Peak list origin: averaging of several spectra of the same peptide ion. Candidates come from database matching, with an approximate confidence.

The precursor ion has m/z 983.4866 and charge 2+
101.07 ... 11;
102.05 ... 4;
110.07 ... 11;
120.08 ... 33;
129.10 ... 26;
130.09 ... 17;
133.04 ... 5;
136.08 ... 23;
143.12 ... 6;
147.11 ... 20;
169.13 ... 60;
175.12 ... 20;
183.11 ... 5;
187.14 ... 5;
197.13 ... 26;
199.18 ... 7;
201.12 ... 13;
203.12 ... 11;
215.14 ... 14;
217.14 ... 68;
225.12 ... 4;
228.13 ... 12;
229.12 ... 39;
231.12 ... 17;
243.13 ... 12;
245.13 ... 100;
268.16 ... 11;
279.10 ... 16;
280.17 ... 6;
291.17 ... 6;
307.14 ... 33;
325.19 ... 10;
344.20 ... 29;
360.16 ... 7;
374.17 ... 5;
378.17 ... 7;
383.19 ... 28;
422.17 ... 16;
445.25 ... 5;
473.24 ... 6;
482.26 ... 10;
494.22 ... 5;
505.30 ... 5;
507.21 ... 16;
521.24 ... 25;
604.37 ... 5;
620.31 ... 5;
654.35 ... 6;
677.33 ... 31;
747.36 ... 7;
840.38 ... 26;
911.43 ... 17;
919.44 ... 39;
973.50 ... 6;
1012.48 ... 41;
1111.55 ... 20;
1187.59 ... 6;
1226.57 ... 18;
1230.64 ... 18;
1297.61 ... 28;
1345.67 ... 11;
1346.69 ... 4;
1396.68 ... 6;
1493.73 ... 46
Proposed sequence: IMVEPVADVTAYGVVDC[+57.0215]K
Reliability: 99%
Next best: nothing close
Modified residues: carbamidomethylation on C17; Explained intensity: 73%; Bonds covered: 16 of 17; Protein: UTP--glucose-1-phosphate uridylyltransferase (galU, P0AEP3); Residues: 167-184; Protein's organism: Escherichia coli; Residues the ladder does not order: I1-M2
Peak identities: 147.11 y1 +K | 307.14 y2 +C[+57.0215] | 422.17 y3 +D | 521.24 y4 +V | 620.31 y5 +V | 677.33 y6 +G | 840.38 y7 +Y | 911.43 y8 +A | 1012.48 y9 +T | 1111.55 y10 +V | 1226.57 y11 +D | 1297.61 y12 +A | 1396.68 y13 +V | 1493.73 y14 +P | 747.36 y14^2 | 245.13 b2 +IM | 344.20 b3 +V | 473.24 b4 +E | 129.10 y1-18 | 130.09 y1-17 | 217.14 a2 | 445.25 a4 | 169.13 internal PV-28 | 183.11 internal VT-18 | 197.13 internal PV | 201.12 internal VT | 203.12 internal MV-28 | 229.12 internal VE | 231.12 internal MV | 268.16 internal PVA | 360.16 internal MVE | 383.19 internal PVAD | 482.26 internal PVADV | 102.05 immonium E | 133.04 immonium C(cam) | 136.08 immonium Y

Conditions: The analysed material came from Escherichia coli. Spectra were acquired by HCD fragmentation.